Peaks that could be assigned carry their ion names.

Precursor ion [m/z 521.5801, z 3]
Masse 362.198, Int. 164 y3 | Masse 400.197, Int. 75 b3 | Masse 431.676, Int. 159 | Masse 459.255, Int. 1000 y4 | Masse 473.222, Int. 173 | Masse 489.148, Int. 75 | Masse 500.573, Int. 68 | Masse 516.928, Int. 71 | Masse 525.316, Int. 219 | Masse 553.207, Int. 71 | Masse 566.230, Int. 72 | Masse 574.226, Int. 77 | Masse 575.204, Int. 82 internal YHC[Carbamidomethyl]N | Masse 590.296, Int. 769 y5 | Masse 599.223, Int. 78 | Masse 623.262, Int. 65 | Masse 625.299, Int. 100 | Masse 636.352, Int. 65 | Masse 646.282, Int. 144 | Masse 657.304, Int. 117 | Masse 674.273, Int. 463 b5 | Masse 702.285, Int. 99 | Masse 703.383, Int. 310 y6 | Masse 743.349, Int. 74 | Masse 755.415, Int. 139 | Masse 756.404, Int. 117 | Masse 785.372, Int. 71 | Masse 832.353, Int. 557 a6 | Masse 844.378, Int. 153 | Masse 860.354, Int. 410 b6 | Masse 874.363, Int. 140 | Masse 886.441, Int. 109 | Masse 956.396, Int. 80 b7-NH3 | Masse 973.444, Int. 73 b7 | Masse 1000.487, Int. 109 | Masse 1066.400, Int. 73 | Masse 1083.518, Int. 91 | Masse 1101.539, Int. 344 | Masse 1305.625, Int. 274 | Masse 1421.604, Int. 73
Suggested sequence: VYHC[Carbamidomethyl]NWLMPSQK (very strong, 99%)
Chemical formula: C70H103N19O18S2
Theoretical neutral mass: 1561.7170 Da
Precursor error: +0.9 ppm
Bond coverage: 6 of 11
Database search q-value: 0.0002
Protein: Inositol 1,4,5-trisphosphate-gated calcium channel ITPR1 (ITPR1, Q14643)
Residues: 1528-1539
Observed mass: 1561.718 Da
Stretches of unproven order: V1-H3, C4-N5, S10-K12

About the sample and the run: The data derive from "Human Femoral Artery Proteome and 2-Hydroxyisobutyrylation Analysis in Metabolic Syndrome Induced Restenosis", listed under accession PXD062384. The sample analysed here came from Homo sapiens. The digesting enzyme was trypsin. The spectra were recorded on timsTOF Pro. These are deconvoluted peaks, so an ion of higher charge, the precursor included, can appear at its 1+ m/z.